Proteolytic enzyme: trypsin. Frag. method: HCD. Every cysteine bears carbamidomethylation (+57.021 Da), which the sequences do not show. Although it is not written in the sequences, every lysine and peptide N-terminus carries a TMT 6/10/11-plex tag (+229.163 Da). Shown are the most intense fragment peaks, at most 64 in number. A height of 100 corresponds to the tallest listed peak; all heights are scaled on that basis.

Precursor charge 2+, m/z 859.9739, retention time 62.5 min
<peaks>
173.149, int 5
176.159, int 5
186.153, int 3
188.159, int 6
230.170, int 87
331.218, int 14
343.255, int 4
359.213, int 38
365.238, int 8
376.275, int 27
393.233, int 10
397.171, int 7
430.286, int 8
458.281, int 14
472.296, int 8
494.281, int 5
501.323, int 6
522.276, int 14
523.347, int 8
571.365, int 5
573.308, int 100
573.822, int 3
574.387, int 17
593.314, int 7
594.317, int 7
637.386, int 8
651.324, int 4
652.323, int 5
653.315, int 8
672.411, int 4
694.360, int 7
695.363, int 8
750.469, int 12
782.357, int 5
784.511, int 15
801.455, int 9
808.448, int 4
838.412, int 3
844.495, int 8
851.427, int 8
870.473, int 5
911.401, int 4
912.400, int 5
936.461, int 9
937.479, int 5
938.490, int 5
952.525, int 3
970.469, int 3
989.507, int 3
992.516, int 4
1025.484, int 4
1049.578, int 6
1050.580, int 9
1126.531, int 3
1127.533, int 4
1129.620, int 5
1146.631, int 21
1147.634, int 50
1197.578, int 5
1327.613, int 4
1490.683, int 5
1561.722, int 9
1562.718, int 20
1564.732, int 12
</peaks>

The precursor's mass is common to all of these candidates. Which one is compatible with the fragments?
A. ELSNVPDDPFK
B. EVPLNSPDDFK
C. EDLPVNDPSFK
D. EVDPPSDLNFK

The answer is EVDPPSDLNFK, option D.

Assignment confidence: 99%
Identified fragments:
230.170 intact tag
331.218 a1
359.213 b1
376.275 y1
397.171 DPPS internal
430.286 a2
458.281 b2
523.347 y2
573.308 b3
573.822 y8 2+
637.386 y3
750.469 y4
952.525 y6
1049.578 y7
1129.620 y8-NH3
1146.631 y8